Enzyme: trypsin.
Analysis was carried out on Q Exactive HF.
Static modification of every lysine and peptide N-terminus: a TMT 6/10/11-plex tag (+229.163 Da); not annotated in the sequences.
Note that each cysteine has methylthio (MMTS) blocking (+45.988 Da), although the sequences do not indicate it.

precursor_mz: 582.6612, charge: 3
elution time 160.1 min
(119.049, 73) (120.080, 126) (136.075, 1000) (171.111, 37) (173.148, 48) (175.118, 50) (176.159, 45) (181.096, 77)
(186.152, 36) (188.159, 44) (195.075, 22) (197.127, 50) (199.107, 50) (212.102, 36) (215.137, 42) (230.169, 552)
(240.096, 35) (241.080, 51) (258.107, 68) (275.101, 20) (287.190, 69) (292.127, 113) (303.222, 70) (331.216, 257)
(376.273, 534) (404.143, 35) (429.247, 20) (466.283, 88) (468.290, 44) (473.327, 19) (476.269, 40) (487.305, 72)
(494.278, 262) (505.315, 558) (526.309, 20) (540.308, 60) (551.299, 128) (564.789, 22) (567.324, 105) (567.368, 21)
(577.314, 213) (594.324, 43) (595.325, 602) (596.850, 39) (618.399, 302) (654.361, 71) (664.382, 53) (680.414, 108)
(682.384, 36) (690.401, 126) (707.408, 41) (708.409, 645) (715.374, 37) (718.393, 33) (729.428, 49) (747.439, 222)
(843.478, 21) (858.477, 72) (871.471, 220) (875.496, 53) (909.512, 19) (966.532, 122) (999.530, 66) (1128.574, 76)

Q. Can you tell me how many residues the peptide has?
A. It contains 10 residues.

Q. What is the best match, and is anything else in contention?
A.
1) TYTIYQELEK 99%

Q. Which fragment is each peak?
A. 136.075 (Imm-Y); 197.127 (internal-TI-H2O); 215.137 (internal-TI); 230.169 (whole tag); 240.096 (internal-QE-H2O); 258.107 (internal-QE); 292.127 (internal-YQ); 303.222 (a1); 331.216 (b1); 376.273 (y1); 429.247 (y5-H2O(2+)); 466.283 (a2); 476.269 (b2-H2O); 487.305 (y2-H2O); 494.278 (b2); 505.315 (y2); 567.324 (a3); 577.314 (b3-H2O); 595.325 (b3); 618.399 (y3); 680.414 (a4); 690.401 (b4-H2O); 708.409 (b4); 729.428 (y4-H2O); 747.439 (y4); 843.478 (a5); 858.477 (y5-NH3); 871.471 (b5); 875.496 (y5); 999.530 (b6); 1128.574 (b7)

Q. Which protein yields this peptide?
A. Tyrosine--tRNA ligase, cytoplasmic (Yars1, Q4KM49, Rattus norvegicus), residues 288 to 297.

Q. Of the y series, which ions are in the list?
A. y1, y2, y3, y4 and y5.

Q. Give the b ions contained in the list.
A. b1, b2, b3, b4, b5, b6 and b7.